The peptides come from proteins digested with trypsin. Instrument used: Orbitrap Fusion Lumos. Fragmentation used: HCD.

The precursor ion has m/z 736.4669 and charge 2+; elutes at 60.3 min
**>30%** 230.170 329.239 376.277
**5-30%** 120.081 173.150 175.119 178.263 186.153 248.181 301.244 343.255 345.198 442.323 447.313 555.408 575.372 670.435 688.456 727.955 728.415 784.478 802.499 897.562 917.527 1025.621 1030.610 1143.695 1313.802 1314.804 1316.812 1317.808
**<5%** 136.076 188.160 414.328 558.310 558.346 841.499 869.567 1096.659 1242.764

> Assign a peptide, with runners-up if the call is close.
  [TMT6plex]-VILDNLQAK[TMT6plex] (prob. 99%)

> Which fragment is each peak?
y1	376.277
y2	447.313
y3	575.372
y4	688.456
y5	802.499
y6	917.527
y7	1030.610
y8	1143.695
b1	329.239
b2	442.323
b3	555.408
b4	670.435
b5	784.478
b6	897.562
b7	1025.621
b8	1096.659
y3-17	558.346
a1	301.244
a2	414.328
a6	869.567
precursor-17(2+)	727.955
cleaved tag	230.170

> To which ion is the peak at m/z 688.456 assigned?
Assignment for m/z 688.456: y4, i.e. the last 4 residues (LQAK), charge 1+.

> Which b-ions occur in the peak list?
b1, b2, b3, b4, b5, b6, b7 and b8.

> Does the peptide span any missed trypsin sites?
There are none.

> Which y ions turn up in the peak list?
y1, y2, y3, y4, y5, y6, y7 and y8.